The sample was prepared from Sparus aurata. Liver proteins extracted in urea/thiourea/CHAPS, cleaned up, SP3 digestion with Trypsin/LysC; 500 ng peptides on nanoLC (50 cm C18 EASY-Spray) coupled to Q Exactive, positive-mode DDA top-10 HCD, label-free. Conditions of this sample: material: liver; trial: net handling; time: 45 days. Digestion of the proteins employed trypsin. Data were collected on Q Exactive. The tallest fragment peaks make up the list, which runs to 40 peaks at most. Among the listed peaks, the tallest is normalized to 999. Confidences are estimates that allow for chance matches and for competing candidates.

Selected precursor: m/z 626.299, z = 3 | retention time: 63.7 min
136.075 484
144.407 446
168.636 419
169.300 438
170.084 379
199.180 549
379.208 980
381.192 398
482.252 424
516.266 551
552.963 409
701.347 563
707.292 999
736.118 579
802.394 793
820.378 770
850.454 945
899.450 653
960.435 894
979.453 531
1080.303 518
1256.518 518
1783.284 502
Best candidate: [-17.0265]-QLGC[+57.0215]GHAISAPTNAHFGR - 90%
Theoretical neutral mass: 1875.8798 Da; Share of listed intensity explained: 45%; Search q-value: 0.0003; Stretches of unproven order: Q1-A7, S9-A10, N13-A14, F16-R18
Interpreted peaks: 379.21 -> y3 | 516.27 -> y4 | 701.35 -> y6 | 707.29 -> b7 | 802.39 -> y7 | 820.38 -> b8 | 899.45 -> y8 | 960.44 -> b10-H2O